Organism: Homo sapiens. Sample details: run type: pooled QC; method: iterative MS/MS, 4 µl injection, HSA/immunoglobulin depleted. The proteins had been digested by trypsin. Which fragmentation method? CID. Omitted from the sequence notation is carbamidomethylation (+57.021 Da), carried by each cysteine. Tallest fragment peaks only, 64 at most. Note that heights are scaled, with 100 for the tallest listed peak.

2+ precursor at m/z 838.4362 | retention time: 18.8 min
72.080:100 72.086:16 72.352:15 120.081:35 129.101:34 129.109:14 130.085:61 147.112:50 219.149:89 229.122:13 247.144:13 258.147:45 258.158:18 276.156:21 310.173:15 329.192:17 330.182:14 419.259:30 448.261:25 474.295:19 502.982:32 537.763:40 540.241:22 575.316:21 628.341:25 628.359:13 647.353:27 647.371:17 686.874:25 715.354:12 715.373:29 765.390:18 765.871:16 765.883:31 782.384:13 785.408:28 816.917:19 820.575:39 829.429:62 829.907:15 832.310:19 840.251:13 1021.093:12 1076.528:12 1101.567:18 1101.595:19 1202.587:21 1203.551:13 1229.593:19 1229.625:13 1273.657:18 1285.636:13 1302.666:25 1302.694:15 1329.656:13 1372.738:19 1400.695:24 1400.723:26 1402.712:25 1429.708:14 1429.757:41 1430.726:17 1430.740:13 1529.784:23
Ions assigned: nothing assigned
Peptide call: unknown
Neutral mass: 1674.858 Da